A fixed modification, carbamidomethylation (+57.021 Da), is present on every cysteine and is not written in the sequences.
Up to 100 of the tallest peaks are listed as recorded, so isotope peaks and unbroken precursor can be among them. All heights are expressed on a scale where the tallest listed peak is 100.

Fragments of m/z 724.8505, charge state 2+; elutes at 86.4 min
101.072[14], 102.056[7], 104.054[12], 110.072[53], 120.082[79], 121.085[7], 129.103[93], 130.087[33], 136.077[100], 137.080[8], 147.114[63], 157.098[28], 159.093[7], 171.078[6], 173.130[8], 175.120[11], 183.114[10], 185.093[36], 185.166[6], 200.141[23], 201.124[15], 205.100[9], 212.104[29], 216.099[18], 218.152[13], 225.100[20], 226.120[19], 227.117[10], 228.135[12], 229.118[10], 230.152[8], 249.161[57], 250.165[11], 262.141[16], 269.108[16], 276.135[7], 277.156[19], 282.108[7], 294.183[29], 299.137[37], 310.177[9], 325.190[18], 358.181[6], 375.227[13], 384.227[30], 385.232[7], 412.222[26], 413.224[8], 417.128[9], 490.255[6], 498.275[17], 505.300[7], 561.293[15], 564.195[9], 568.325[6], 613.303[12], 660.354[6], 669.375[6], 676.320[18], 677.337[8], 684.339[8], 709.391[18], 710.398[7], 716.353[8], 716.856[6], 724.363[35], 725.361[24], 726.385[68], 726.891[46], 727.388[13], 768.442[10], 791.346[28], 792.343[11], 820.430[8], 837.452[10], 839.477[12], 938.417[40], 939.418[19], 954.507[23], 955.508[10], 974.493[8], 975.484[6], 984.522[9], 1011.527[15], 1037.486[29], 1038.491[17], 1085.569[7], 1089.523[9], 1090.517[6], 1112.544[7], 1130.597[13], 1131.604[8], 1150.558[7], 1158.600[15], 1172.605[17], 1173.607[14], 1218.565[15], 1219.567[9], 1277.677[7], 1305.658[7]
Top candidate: SPNIVFN[+0.9840]DADLDK - 99%
Mods: deamidation on N7; Molecular formula: C63H97N15O24; Theoretical neutral mass: 1447.6831 Da; Intensity explained: 38%; Bonds covered: 11 of 12; Protein: Aldehyde dehydrogenase (NAD(P)(+)) (ALD5, A0A1D8PGT5); Residues: 273-285; Taxon: Candida albicans; Observed mass: 1447.686 Da; Order not shown by the fragments: S1-P2
Labelled peaks: imm. F = 120.082; imm. F M+1 = 121.085; y1-H2O = 129.103; y1-NH3 = 130.087; y1 = 147.114; a2 = 157.098; b2 = 185.093; y2 = 262.141; b3-NH3 = 282.108; b3 = 299.137; internal-PNI = 325.190; y3 = 375.227; a4 = 384.227; a4 M+1 = 385.232; b4 = 412.222; b4 M+1 = 413.224; internal-N[+0.9840]DAD = 417.128; y4 = 490.255; y5 = 561.293; y6 = 676.320; y7 = 791.346; y7 M+1 = 792.343; y8 = 938.417; y8 M+1 = 939.418; y9 = 1037.486; y9 M+1 = 1038.491

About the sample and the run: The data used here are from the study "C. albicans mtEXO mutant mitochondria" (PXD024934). Species: Candida albicans. Recorded for this sample: material: isolated mitochondria; extract: FASP trypsin digest. Digestion was done with trypsin. How were the spectra acquired? On LTQ Orbitrap Elite, using HCD.